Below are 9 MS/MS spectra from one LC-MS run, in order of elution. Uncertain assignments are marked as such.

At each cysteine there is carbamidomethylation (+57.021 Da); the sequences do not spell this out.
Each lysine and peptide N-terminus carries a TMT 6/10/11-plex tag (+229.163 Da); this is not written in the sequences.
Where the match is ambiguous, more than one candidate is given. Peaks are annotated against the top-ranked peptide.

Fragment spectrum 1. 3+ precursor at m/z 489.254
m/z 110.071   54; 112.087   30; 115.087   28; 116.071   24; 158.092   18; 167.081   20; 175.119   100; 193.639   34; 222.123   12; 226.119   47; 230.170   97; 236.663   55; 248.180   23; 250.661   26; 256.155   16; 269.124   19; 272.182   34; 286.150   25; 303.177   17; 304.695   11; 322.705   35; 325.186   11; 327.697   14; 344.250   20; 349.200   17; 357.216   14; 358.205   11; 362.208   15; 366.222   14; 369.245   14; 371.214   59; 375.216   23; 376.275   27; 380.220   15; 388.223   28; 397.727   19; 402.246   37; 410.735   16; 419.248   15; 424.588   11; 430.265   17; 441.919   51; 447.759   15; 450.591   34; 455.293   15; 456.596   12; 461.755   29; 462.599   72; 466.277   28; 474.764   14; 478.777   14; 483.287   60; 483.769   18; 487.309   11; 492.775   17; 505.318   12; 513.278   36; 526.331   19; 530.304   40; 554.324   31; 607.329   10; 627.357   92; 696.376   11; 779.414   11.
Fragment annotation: {"175.12": "y1 +R", "303.18": "y2 +Q", "402.25": "y3 +V", "530.30": "y4 +Q", "627.36": "y5 +P", "193.64": "b1^2+ +R", "250.66": "b2^2+ +N", "158.09": "y1-NH3", "286.15": "y2-NH3", "513.28": "y4-NH3", "696.38": "y6-H3PO4", "483.29": "b2-NH3", "554.32": "b3-NH3", "327.70": "b4-H2O^2+", "371.21": "b5-H3PO4^2+", "483.77": "b7-H3PO4^2+", "456.60": "precursor-H3PO4^3+", "325.19": "internal PQV", "112.09": "imm. R-NH3", "230.17": "whole tag"}
What it could be:
- RNATS[Phospho]PQVQR, probability 0.55
- RNAT[Phospho]SPQVQR, probability 0.45
The peaks do not settle the modification site.

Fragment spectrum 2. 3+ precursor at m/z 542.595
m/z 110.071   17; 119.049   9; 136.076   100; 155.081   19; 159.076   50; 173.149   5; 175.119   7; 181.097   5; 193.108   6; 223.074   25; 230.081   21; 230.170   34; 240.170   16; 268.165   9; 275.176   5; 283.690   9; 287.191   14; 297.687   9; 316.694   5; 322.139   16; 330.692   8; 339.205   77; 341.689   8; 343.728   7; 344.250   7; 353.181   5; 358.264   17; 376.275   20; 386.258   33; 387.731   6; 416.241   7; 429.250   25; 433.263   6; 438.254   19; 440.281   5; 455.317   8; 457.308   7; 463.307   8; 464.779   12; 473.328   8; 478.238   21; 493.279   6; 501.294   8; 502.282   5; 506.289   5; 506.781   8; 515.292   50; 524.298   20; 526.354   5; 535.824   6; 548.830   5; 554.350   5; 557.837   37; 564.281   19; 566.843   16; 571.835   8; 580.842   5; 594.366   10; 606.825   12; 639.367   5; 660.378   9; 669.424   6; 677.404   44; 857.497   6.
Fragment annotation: {"223.07": "y2 +M[Oxidation]G", "457.31": "b2 +RA", "594.37": "b3 +H", "297.69": "b3^2+", "564.28": "b8^2+", "159.08": "y2-CH4SO", "322.14": "y3-CH4SO", "440.28": "b2-NH3", "677.40": "b4-H3PO4", "339.21": "b4-H3PO4^2+", "387.73": "b5-H3PO4^2+", "438.25": "b6-H3PO4^2+", "478.24": "b6-H2O^2+", "515.29": "b8-H3PO4^2+", "571.84": "b9-H3PO4^2+", "155.08": "internal PG", "268.17": "internal PGI", "353.18": "internal PTPG", "110.07": "imm. H", "136.08": "imm. Y", "230.17": "whole tag"}
What it could be:
- RAHT[Phospho]PTPGIYM[Oxidation]G, probability 0.25

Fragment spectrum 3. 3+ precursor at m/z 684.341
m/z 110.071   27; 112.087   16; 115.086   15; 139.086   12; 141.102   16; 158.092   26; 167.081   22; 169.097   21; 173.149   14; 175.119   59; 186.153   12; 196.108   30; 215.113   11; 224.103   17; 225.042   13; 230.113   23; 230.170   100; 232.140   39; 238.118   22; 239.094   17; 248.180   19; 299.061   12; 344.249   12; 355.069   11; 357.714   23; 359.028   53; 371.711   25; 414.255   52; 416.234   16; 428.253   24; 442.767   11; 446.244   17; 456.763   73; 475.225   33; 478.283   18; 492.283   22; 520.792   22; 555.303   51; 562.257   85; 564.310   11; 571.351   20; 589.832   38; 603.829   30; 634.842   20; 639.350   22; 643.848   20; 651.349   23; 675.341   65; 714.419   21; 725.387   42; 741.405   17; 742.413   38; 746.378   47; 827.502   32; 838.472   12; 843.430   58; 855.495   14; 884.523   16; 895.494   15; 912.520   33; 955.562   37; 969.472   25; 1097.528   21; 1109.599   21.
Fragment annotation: {"175.12": "y1 +R", "232.14": "y2 +G", "475.23": "y5 +GGQ[Deamidated]", "238.12": "y5^2+", "571.35": "b4", "742.41": "b7 +GGG", "371.71": "b7^2+", "855.50": "b8 +L", "428.25": "b8^2+", "912.52": "b9 +G", "456.76": "b9^2+", "492.28": "b10^2+ +A", "520.79": "b11^2+ +G", "564.31": "b12^2+ +S", "158.09": "y1-NH3", "215.11": "y2-NH3", "969.47": "y11-H3PO4", "1097.53": "y13-H3PO4", "725.39": "b7-NH3", "838.47": "b8-NH3", "895.49": "b9-NH3", "1109.60": "b12-H2O", "555.30": "b12-H2O^2+", "603.83": "b13-H2O^2+", "639.35": "b14-H2O^2+", "714.42": "a7", "827.50": "a8", "884.52": "a9", "651.35": "precursor-H3PO4^3+", "141.10": "internal PA-CO", "169.10": "internal PA", "112.09": "imm. R-NH3", "230.17": "whole tag"}
What it could be:
- RAGGGGGLGAGSPALS[Phospho]GGQ[Deamidated]GR picked at isotope +1, probability 0.85
Bond coverage: 10 of 20

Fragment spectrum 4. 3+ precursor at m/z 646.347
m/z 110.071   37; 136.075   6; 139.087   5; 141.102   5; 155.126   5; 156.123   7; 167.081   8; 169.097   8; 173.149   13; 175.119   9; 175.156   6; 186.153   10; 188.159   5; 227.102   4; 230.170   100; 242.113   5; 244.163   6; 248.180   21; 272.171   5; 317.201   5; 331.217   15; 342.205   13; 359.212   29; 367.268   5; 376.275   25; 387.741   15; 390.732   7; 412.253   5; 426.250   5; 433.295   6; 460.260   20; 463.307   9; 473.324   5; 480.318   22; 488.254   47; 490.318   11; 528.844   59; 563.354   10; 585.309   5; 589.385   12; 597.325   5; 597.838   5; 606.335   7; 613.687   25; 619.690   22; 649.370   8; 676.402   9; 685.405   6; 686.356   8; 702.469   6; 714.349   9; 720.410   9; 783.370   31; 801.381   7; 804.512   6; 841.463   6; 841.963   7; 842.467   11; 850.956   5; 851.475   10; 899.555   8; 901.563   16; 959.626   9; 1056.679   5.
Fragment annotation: {"376.28": "y1 +K", "367.27": "y2^2+ +K", "959.63": "y4 +PE", "480.32": "y4^2+", "1056.68": "y5 +P", "528.84": "y5^2+", "359.21": "b1 +E", "488.25": "b2 +E", "585.31": "b3 +P", "714.35": "b4 +E", "563.35": "y6-H3PO4^2+", "676.40": "y8-H3PO4^2+", "783.37": "b5-H3PO4", "331.22": "a1", "460.26": "a2", "686.36": "a4", "613.69": "precursor-H3PO4^3+", "230.17": "whole tag"}
What it could be:
- EEPES[Phospho]PPEKK, probability 0.99
Bond coverage: 8 of 9; Termini: one end was not made by the enzyme

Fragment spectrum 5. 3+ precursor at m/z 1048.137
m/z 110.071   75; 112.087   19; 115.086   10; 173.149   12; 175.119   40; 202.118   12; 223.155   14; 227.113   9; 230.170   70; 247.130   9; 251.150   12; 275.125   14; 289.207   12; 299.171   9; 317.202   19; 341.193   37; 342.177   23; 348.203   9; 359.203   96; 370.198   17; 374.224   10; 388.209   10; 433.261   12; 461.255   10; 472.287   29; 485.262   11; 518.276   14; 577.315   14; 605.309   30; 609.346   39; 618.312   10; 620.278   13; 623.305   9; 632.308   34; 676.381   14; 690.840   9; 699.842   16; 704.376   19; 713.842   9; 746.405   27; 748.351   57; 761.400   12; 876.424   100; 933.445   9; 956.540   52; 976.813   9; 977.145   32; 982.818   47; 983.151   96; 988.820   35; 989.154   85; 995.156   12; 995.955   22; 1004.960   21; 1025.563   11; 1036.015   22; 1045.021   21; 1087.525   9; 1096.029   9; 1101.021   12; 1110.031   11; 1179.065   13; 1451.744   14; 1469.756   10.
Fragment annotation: {"175.12": "y1 +R", "359.20": "y3 +PS", "472.29": "y4 +I", "609.35": "y5 +H", "746.41": "y6 +H", "956.54": "y8 +PI", "1469.76": "y13", "317.20": "b1 +S", "374.22": "b2 +G", "461.26": "b3 +S", "518.28": "b4 +G", "605.31": "b5 +S", "704.38": "b6 +V", "761.40": "b7 +G", "876.42": "b8 +N[Deamidated]", "933.45": "b9 +G", "632.31": "b12^2+ +SSR", "341.19": "y3-H2O", "342.18": "y3-NH3", "1025.56": "y9-H2O", "1451.74": "y13-H2O", "623.31": "b12-H2O^2+", "289.21": "a1", "433.26": "a3", "577.32": "a5", "676.38": "a6", "223.16": "internal IH-CO", "247.13": "internal HH-CO", "251.15": "internal IH", "275.13": "internal HH", "348.20": "internal PIH", "388.21": "internal IHH", "485.26": "internal PIHH", "110.07": "imm. H", "112.09": "imm. R-NH3", "230.17": "whole tag"}
What it could be:
- SGSGSVGN[Deamidated]GSSRY[Phospho]S[Phospho]PSQNSPIHHIPSR, probability 0.90
Bond coverage: 17 of 26

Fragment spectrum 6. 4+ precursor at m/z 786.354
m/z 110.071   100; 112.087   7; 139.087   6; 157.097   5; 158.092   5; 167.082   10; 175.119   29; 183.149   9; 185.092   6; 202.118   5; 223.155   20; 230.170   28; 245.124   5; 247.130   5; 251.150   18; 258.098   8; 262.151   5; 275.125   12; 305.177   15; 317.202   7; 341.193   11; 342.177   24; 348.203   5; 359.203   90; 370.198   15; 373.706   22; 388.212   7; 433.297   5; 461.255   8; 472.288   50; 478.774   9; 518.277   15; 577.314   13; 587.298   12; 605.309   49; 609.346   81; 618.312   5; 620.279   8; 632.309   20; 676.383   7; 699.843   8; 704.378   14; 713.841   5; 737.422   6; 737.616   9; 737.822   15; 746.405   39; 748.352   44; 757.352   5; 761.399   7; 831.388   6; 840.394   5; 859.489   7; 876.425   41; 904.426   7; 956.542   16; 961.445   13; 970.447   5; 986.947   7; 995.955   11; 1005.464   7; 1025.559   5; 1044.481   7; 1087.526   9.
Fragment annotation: {"175.12": "y1 +R", "262.15": "y2 +S", "359.20": "y3 +P", "472.29": "y4 +I", "609.35": "y5 +H", "305.18": "y5^2+", "746.41": "y6 +H", "373.71": "y6^2+", "859.49": "y7 +I", "956.54": "y8 +P", "478.77": "y8^2+", "317.20": "b1 +S", "461.26": "b3 +GS", "518.28": "b4 +G", "605.31": "b5 +S", "704.38": "b6 +V", "761.40": "b7 +G", "876.43": "b8 +N[Deamidated]", "158.09": "y1-NH3", "245.12": "y2-NH3", "341.19": "y3-H2O", "342.18": "y3-NH3", "1025.56": "y9-H3PO4", "587.30": "b5-H2O", "748.35": "b14-H3PO4^2+", "840.39": "b16-H3PO4^2+", "904.43": "b17-H3PO4^2+", "961.45": "b18-H3PO4^2+", "577.31": "a5", "676.38": "a6", "157.10": "internal VG", "167.08": "internal SP-H2O", "185.09": "internal SP", "223.16": "internal IH-CO", "247.13": "internal HH-CO", "251.15": "internal IH", "275.13": "internal HH", "348.20": "internal PIH", "388.21": "internal IHH", "110.07": "imm. H", "112.09": "imm. R-NH3", "230.17": "whole tag"}
What it could be:
- SGSGSVGN[Deamidated]GS[Phospho]SRYSPSQNS[Phospho]PIHHIPSR, probability 0.90
Bond coverage: 15 of 26

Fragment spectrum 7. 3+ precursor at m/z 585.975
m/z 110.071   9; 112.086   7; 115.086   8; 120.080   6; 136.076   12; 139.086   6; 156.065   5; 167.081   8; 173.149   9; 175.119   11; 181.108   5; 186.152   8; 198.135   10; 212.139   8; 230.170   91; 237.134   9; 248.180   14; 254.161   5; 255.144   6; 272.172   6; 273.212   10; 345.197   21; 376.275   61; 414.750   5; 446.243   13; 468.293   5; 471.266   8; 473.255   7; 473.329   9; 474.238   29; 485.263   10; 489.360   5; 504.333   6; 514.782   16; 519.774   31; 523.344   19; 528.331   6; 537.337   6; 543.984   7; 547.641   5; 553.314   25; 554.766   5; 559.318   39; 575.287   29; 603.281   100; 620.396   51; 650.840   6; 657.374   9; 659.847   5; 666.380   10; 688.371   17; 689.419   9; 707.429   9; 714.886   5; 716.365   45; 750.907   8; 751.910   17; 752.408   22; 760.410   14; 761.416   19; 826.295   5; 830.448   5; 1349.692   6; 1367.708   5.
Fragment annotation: {"376.28": "y1 +K", "523.34": "y2 +F", "620.40": "y3 +P", "345.20": "b1 +D", "474.24": "b2 +E", "603.28": "b3 +E", "716.37": "b4 +I", "485.26": "b6^2+ +PR", "689.42": "y4-H3PO4", "528.33": "y7-H3PO4^2+", "657.37": "y9-H3PO4^2+", "519.77": "b7-H3PO4^2+", "446.24": "a2", "575.29": "a3", "688.37": "a4", "553.31": "precursor-H3PO4^3+", "254.16": "internal PR", "112.09": "imm. R-NH3", "120.08": "imm. F", "230.17": "whole tag"}
What it could be:
- DEEIPRS[Phospho]PFK, probability 0.99
Bond coverage: 8 of 9; Termini: one end was not made by the enzyme

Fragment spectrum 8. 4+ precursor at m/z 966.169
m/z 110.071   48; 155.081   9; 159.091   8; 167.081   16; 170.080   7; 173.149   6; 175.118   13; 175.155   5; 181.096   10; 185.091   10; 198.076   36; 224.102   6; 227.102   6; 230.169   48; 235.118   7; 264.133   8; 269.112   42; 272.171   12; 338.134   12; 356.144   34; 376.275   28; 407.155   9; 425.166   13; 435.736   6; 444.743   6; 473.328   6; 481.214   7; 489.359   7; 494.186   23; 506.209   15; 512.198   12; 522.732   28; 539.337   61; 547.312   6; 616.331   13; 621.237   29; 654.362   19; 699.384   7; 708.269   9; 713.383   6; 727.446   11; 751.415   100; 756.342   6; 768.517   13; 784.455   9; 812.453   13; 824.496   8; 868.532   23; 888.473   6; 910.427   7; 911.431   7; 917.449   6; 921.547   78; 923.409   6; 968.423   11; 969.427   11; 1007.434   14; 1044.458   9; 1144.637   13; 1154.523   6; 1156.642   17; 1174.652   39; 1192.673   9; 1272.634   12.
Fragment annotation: {"376.28": "y1 +K", "539.34": "y2 +Y", "654.36": "y3 +D", "751.42": "y4 +P", "888.47": "y5 +H", "444.74": "y5^2+", "699.38": "y10^2+", "435.74": "y5-H2O^2+", "1044.46": "b7-NH3", "522.73": "b7-NH3^2+", "110.07": "imm. H", "159.09": "imm. W", "230.17": "whole tag"}
What it could be:
- CDDSPRTPSNT[Phospho]PSAEADWS[Phospho]PGLELHPDYK picked at isotope +1, probability 0.10
- CDDS[Phospho]PRTPSNT[Phospho]PSAEADWSPGLELHPDYK picked at isotope +1, probability 0.05
- CDDSPRTPS[Phospho]NT[Phospho]PSAEADWSPGLELHPDYK picked at isotope +1, probability 0.05
- CDDS[Phospho]PRT[Phospho]PSNTPSAEADWSPGLELHPDYK picked at isotope +1, probability 0.05
The peaks do not settle the modification site.

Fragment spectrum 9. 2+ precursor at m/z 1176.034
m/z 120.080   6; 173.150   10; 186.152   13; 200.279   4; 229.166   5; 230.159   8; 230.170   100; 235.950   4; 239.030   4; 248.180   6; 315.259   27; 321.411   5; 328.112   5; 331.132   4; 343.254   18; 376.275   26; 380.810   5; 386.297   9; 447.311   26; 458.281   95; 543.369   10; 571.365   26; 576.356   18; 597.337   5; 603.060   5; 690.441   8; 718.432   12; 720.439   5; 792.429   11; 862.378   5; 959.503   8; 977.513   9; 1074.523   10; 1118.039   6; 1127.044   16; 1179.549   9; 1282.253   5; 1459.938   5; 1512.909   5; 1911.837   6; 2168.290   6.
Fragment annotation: {"376.28": "y1 +K", "447.31": "y2 +A", "576.36": "y3 +E", "792.43": "y5 +SE", "1179.55": "y8 +EEE", "343.25": "b1 +I", "458.28": "b2 +D", "571.37": "b3 +L", "718.43": "b4 +F", "959.50": "b7-H3PO4", "1074.52": "b8-H3PO4", "315.26": "a1", "543.37": "a3", "690.44": "a4", "1127.04": "precursor-H3PO4^2+", "120.08": "imm. F", "230.17": "whole tag"}
What it could be:
- IDLFGS[Phospho]DDEEESEEAK, probability 0.99
Bond coverage: 9 of 15; Termini: one end was not made by the enzyme

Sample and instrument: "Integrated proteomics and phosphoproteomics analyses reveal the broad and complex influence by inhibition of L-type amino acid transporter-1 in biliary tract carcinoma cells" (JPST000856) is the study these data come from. The biological material was derived from Homo sapiens. Four biliary tract cancer cell lines were treated with the LAT1-specific inhibitor JPH203 to examine changes in protein expression and phosphorylation signalling. Treated and control samples of each cell line were labelled with tandem mass tags and analysed as whole proteome and as IMAC-enriched phosphoproteome, each labelled set split into several fractions. Experimental condition: strain: HuCCT1; material: biliary tract cancer cells; extract: IMAC phosphopeptide enrichment. The protein sample was treated with trypsin for digestion. Which instrument? Q Exactive.